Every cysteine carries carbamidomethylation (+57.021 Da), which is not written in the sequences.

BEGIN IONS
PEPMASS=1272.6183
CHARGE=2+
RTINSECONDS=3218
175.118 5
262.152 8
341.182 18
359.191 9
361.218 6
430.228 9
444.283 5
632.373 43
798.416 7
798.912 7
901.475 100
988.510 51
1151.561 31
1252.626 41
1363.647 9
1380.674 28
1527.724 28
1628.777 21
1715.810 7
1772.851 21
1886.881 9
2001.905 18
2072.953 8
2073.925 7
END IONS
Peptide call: ISGTLADNGSTFQTYSPGDTGLVSR (confidence 0.99)
Modifications: none | Molecular formula: C108H170N30O41 | Monoisotopic mass: 2543.2140 Da | Precursor error: +3.2 ppm | Intensity explained: 93% | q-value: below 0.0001 | Measured neutral mass: 2543.222 Da
Ions assigned:
175.118	y1 +R
262.152	y2 +S
361.218	y3 +V
632.373	y6 +TGL
901.475	y9 +PGD
988.510	y10 +S
1151.561	y11 +Y
1252.626	y12 +T
1380.674	y13 +Q
1527.724	y14 +F
1628.777	y15 +T
1715.810	y16 +S
1772.851	y17 +G
1886.881	y18 +N
2001.905	y19 +D
2072.953	y20 +A
359.191	b4
1363.647	y13-NH3
341.182	b4-H2O

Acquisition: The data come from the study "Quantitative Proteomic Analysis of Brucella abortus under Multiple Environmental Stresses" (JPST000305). Organism: Brucella abortus. Brucella abortus was exposed for 3 h to seven single stresses (serum, nutrient starvation, acid/heat/salt/osmotic, peroxide/nitric oxide, oxygen deficiency, iron limitation, polymyxin B) and a combined multi-stress, then compared with a control grown in tryptic soy broth. Label-free proteomics quantified the proteome changes, with two biological and two technical replicates per condition. Conditions of this sample: strain: 104-M; material: cells. Protease: trypsin. MS instrument: Q Exactive.